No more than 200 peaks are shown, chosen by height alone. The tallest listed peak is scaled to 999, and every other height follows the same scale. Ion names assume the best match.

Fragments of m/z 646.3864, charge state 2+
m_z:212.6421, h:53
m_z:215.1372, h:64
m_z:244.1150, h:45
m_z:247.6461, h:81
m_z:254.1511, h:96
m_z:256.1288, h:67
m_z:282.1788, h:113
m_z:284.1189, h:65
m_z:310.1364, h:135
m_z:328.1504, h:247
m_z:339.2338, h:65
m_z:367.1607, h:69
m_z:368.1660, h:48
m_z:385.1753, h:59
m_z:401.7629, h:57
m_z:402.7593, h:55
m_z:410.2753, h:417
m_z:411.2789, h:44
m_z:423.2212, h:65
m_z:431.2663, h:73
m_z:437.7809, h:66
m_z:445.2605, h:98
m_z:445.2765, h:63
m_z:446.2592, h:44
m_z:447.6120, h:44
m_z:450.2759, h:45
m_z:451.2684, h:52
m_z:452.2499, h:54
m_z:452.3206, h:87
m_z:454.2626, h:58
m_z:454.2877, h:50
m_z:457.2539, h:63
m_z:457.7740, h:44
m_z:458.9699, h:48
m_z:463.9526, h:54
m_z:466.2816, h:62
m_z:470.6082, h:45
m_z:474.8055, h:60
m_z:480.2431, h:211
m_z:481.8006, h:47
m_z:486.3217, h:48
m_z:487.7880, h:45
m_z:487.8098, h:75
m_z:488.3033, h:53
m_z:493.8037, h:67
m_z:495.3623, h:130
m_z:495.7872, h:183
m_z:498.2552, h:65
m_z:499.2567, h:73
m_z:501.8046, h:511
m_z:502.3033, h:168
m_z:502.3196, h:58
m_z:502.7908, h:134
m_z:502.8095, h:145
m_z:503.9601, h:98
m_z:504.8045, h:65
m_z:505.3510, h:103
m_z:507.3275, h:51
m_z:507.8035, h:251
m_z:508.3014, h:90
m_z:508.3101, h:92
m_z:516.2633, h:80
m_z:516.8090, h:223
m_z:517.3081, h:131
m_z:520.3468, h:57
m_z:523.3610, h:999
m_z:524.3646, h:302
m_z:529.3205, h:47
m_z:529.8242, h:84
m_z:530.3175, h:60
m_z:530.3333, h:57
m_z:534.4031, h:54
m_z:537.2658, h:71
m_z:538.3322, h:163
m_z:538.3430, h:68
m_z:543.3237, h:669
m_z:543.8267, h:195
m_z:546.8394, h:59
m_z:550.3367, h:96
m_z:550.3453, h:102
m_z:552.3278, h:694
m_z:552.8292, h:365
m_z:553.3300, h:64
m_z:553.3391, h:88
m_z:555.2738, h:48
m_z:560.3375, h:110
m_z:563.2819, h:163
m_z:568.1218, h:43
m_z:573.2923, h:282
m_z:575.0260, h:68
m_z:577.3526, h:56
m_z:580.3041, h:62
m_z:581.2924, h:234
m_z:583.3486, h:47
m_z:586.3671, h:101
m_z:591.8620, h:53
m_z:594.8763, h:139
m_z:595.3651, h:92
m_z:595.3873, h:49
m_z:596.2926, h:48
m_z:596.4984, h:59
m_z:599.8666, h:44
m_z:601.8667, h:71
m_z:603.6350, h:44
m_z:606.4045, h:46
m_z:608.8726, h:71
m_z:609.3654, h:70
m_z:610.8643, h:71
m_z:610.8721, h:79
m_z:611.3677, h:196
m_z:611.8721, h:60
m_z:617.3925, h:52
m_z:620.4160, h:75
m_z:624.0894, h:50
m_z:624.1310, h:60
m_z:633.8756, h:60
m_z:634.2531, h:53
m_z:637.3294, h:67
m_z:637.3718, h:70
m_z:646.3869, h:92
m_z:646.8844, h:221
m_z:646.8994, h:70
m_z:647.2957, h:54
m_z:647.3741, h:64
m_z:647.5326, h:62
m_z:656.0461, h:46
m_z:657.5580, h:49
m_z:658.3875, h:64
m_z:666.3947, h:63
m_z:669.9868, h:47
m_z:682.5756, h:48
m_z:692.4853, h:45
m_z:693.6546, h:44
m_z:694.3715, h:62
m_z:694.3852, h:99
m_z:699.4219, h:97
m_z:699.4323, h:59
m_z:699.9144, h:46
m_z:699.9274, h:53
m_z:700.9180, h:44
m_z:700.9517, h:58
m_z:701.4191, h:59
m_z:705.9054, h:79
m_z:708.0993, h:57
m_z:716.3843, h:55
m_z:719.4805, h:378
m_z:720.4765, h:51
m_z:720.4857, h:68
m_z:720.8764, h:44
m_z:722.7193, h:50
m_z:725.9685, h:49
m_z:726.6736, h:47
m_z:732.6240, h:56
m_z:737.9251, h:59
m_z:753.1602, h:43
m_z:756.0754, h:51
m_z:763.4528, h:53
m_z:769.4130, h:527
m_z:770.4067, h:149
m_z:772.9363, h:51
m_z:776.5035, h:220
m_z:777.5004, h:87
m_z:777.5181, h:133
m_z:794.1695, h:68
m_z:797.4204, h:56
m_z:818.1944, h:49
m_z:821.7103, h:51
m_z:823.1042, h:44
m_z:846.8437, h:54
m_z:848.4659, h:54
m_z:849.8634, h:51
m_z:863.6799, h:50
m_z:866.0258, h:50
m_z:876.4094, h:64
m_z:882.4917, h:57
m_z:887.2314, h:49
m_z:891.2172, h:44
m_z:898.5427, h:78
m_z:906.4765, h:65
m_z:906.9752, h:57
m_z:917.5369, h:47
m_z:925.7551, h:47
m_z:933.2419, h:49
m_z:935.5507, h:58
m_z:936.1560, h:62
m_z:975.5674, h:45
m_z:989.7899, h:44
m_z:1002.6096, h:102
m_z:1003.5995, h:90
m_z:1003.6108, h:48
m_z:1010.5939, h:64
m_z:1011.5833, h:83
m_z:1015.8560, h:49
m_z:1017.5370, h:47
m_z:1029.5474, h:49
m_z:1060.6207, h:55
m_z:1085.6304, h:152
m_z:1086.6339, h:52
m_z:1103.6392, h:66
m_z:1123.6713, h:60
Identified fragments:
516.2633 → y5
573.2923 → y6
769.4130 → y8
882.4917 → y9
1010.5939 → y10
1123.6713 → y11
610.8643 → y12^2
282.1788 → b3
410.2753 → b4
523.3610 → b5
620.4160 → b6
719.4805 → b7
776.5035 → b8
1002.6096 → b10
501.8046 → b10^2
1103.6392 → b11
552.3278 → b11^2
608.8726 → b12^2
498.2552 → y5-18
555.2738 → y6-18
553.3391 → y11-18^2
601.8667 → y12-18^2
505.3510 → b5-18
1085.6304 → b11-18
543.3237 → b11-18^2
599.8666 → b12-18^2
495.3623 → a5
637.3718 → precursor-18^2
646.3869 → precursor^2
215.1372 → TL internal
254.1511 → PVG internal
328.1504 → PET internal
385.1753 → GPET internal
452.3206 → PIKI internal
480.2431 → PVGPE internal
581.2924 → PVGPET internal
411.2789 → b4 13C
502.3033 → b10^2 13C
502.8095 → b10^2 13C2
524.3646 → b5 13C
543.8267 → b11-18^2 13C
552.8292 → b11^2 13C
553.3300 → b11^2 13C2
720.4857 → b7 13C
777.5004 → b8 13C
1003.6108 → b10 13C
1086.6339 → b11-18 13C
Peptide call: APIKIPVGPETLG (prob. 99%)
PTMs: none
Molecular formula: C60H102N14O17
Explained intensity: 46%
Cleavages seen: 11 of 12
Protein match: ATP synthase F(1) complex catalytic subunit beta, mitochondrial (Atp5f1b, P56480)
Residues: 130-142
Protein's organism: Mus musculus
Measured neutral mass: 1290.758 Da

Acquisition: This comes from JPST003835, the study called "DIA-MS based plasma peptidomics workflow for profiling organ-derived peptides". The material is from Mus musculus. Recorded for this sample: material: cerebellum; extract: endogenous peptide extract. Protease treatment was omitted before the peptides were measured. MS used: timsTOF HT.